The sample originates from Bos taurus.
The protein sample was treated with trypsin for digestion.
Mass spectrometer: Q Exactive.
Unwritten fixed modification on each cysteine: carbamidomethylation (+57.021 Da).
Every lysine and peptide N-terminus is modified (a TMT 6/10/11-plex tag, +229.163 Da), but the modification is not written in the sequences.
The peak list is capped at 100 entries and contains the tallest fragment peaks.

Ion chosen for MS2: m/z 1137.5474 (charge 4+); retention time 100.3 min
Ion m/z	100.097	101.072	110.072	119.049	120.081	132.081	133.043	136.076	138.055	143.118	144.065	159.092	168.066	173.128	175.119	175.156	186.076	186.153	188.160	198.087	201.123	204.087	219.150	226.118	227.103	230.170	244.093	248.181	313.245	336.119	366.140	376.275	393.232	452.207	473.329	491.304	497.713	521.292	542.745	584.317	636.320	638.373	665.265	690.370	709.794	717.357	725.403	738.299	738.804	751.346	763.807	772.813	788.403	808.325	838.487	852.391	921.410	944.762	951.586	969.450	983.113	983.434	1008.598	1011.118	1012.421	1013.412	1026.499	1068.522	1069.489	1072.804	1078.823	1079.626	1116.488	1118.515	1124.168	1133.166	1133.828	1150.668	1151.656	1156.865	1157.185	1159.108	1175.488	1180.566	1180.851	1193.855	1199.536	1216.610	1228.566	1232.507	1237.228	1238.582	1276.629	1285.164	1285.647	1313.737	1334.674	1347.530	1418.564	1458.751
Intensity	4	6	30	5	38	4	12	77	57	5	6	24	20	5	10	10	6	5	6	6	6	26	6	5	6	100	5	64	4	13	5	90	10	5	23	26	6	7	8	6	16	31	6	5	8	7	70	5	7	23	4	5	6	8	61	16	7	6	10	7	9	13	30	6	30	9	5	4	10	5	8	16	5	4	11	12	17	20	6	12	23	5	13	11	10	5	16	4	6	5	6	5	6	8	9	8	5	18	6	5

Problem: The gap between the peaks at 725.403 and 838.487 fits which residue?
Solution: The gap comes to 113.084. The residue that fits is leucine or isoleucine (L/I), residue mass 113.084.

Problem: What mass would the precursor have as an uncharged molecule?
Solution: It comes to 4546.160 Da, via (m/z − 1.00728) × 4.

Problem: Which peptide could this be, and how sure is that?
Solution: YQDDTCYGDAGSAFVVHDKEDDTWYAAGILSFDK
Confidence: near certain

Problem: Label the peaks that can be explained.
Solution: 101.072 [imm. Q]; 110.072 [imm. H]; 120.081 [imm. F]; 133.043 [imm. C(cam)]; 136.076 [imm. Y]; 159.092 [imm. W]; 173.128 [internal-LS-CO]; 201.123 [internal-LS]; 230.170 [whole tag]; 244.093 [internal-QD]; 336.119 [internal-YGD]; 376.275 [y1]; 393.232 [b1]; 491.304 [y2]; 521.292 [b2]; 636.320 [b3]; 638.373 [y3]; 717.357 [internal-DKED]; 725.403 [y4]; 751.346 [b4]; 838.487 [y5]; 852.391 [b5]; 944.762 [b21^3]; 951.586 [y6]; 983.113 [b22^3]; 1008.598 [y7]; 1012.421 [b6]; 1078.823 [b24^3]; 1079.626 [y8]; 1133.166 [b25^3]; 1150.668 [y9]; 1156.865 [b26^3]; 1159.108 [y16^2]; 1175.488 [b7]; 1199.536 [b28^3]; 1216.610 [y17^2]; 1232.507 [b8]; 1237.228 [b29^3]; 1276.629 [y18-NH3^2]; 1285.164 [y18^2]; 1313.737 [y10]; 1334.674 [y19^2]; 1347.530 [b9]; 1418.564 [b10]

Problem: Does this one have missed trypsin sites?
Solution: No cut occurred after K19, so the count is 1.

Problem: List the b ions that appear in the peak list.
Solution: b1, b2, b3, b4, b5, b6, b7, b8, b9, b10, b21, b22, b24, b25, b26, b28 and b29.

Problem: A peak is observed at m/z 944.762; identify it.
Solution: m/z 944.762 is assigned as b21^3, that is, the first 21 residues (YQDDTCYGDAGSAFVVHDKED), charge 3+.